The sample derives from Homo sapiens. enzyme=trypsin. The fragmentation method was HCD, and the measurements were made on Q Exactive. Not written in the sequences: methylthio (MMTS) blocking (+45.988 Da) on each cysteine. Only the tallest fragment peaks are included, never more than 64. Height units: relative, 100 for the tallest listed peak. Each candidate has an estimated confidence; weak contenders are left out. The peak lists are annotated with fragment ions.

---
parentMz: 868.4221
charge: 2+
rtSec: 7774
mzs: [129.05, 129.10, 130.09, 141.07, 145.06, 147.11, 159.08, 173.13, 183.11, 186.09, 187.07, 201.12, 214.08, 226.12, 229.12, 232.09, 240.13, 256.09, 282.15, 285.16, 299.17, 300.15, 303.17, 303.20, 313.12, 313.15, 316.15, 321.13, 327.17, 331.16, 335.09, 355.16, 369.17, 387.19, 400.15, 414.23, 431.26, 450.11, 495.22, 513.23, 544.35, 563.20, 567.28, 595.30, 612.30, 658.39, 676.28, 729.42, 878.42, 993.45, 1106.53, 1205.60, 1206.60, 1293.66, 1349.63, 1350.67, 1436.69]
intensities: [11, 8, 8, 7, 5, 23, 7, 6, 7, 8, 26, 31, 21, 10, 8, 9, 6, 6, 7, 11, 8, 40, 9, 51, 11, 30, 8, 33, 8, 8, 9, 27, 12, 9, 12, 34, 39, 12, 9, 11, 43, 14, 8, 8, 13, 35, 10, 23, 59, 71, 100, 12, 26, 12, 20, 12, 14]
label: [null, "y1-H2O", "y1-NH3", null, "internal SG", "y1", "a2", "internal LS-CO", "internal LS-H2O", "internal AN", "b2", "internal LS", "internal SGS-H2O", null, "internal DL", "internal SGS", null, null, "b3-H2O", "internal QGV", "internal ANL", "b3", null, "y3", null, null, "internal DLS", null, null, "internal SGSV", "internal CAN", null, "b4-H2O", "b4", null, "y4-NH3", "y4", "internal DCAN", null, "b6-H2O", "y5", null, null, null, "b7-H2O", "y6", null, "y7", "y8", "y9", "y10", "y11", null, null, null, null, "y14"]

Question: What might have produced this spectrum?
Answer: ADLSGSVLDCANLQGVK
Certainty: almost certain, 99%

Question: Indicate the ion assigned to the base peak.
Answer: You are looking at y10 at m/z 1106.53, which corresponds to the last 10 residues (LDCANLQGVK), charge 1+.

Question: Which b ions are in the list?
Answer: b2, b3 and b4.

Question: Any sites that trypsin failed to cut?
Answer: Missed sites: 0.